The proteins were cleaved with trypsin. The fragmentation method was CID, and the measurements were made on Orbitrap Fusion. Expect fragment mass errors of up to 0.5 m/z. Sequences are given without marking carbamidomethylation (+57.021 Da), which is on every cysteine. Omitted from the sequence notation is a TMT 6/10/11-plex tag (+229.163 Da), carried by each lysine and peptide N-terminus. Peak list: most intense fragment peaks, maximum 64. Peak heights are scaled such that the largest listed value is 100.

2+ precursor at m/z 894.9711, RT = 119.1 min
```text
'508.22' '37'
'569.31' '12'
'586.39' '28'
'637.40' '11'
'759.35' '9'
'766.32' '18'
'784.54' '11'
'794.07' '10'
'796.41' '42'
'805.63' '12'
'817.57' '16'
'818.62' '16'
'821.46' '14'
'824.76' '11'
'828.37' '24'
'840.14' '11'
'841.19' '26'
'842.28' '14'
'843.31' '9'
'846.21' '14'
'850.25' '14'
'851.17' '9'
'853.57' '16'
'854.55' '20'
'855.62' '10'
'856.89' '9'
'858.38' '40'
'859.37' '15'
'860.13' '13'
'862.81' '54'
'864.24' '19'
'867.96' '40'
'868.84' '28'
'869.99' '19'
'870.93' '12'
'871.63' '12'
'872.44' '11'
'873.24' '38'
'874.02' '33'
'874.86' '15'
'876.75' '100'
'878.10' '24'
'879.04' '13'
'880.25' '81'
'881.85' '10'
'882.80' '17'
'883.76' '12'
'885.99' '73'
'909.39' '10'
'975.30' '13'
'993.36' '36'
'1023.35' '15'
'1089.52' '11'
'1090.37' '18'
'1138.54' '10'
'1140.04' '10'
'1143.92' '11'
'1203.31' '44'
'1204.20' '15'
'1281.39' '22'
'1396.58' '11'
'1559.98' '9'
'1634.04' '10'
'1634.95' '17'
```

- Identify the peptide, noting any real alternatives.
  YDEENLPIPNSLR
Chance of being right: 0.99
Could also be: none found

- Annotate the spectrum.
  508.22 is b2 | 586.39 is y5 | 637.40 is b3 | 766.32 is b4 | 796.41 is y7 | 880.25 is b5 | 885.99 is parent-H2O^2+ | 909.39 is y8 | 975.30 is b6-H2O | 993.36 is b6 | 1023.35 is y9 | 1090.37 is b7 | 1203.31 is b8 | 1204.20 is b8 isotope | 1281.39 is y11 | 1396.58 is y12

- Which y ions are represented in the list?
  y5, y7, y8, y9, y11 and y12.

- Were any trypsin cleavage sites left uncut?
  It has none.

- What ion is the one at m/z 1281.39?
  Peak at m/z 1281.39, assigned y11: the last 11 residues (EENLPIPNSLR), charge 1+.

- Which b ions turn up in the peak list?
  b2, b3, b4, b5, b6, b7 and b8.